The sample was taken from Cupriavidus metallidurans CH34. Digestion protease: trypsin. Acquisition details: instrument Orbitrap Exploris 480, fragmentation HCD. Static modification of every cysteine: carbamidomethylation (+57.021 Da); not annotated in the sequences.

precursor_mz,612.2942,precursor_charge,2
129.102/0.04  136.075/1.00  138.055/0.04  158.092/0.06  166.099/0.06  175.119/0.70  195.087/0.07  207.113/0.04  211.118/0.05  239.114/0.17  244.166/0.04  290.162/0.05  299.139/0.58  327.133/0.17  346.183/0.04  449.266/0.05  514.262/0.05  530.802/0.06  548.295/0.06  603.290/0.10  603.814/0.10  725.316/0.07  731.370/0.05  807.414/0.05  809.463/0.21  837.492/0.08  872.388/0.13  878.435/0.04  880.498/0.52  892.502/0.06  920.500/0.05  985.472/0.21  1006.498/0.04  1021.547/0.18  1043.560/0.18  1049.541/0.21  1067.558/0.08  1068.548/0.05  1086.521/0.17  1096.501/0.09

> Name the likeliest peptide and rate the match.
HTLFYSEGNR [99%]

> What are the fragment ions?
mz,ion
175.119,y1
346.183,y3
725.316,y6
872.388,y7
985.472,y8
1086.521,y9
239.114,b2
158.092,y1-NH3
211.118,a2
603.290,prec-H2O 2+
136.075,imm. Y

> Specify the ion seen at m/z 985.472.
At m/z 985.472 the ion is y8, which denotes the last 8 residues (LFYSEGNR), charge 1+.

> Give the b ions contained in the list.
b2.